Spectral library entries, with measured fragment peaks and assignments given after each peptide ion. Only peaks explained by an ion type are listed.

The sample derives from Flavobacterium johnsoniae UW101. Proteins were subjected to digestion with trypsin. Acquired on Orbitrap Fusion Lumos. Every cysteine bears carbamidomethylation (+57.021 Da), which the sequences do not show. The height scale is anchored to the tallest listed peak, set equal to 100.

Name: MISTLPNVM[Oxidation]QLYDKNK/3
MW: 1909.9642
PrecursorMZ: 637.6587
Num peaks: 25
187.143 7 TL-CO internal
189.086 7 ST internal
197.128 4 TL-H2O internal
212.102 15 PN internal
215.139 3 TL internal
217.136 100 a2
245.131 17 b2
261.155 9 y2
311.171 9 PNV internal
389.250 13 y3
504.278 8 y4
634.817 7 y10++
651.345 21 y11-CH4SO++
667.339 15 y5
674.341 5 y11-H2O++
674.829 8 y11-NH3++
683.343 39 y11++
780.424 5 y6
801.926 4 y14-CH4SO++
833.928 10 y14++
1055.521 8 y8
1268.629 5 y10
1301.675 16 y11-CH4SO
1348.659 4 y11-NH3
1365.681 21 y11
Match confidence: 0.99

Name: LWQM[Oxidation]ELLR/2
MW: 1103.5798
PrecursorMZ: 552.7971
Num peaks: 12
159.092 18 immonium W
175.118 18 y1
272.175 42 a2
288.202 21 y2
300.170 26 b2
394.210 36 y6-H2O++
530.329 32 y4
543.792 25 p-H2O++
677.363 23 y5
741.425 97 y6-CH4SO
788.401 19 y6-NH3
805.424 100 y6
Match confidence: 0.98

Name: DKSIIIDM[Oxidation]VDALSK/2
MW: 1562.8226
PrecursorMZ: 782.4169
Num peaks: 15
147.112 26 y1
226.118 100 b2-H2O
234.144 28 y2
244.129 81 b2
313.150 47 b3-H2O
331.161 52 b3
347.229 31 y3
418.266 34 y4
557.326 35 b5
830.421 42 y8-CH4SO
894.416 49 y8
943.504 71 y9-CH4SO
1007.504 99 y9
1056.585 62 y10-CH4SO
1120.593 74 y10
Match confidence: 0.99